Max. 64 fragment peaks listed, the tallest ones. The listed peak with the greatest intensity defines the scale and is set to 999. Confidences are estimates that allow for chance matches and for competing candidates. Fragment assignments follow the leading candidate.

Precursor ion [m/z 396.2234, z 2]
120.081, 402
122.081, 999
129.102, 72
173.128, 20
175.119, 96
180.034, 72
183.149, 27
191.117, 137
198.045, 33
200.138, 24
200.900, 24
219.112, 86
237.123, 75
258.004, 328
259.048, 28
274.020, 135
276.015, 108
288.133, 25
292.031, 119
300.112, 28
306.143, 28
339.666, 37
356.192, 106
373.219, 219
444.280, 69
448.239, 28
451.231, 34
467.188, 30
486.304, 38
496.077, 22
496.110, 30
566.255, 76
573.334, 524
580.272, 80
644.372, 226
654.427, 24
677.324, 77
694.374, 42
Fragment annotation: y(5) = 573.33 | imm(F) = 120.08 | y(6) = 644.37 | y(3) = 373.22 | a(2) = 191.12 | y(3)-17 = 356.19 | y(1) = 175.12 | b(2) = 219.11 | y(4) = 486.30 | b(3) = 306.14 | b(3)-18 = 288.13
Interpretation: FASLPTR
Reliability: 99%
Explained intensity: 42%
Bonds covered: 5 of 6
Order taken from the database: P5-T6

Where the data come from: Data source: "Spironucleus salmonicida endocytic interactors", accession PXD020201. The sample analysed here came from Spironucleus salmonicida. The sample: extract: native anti-HA co-immunoprecipitation eluate. Protein digestion was performed with trypsin. MS instrument: Orbitrap Fusion Lumos.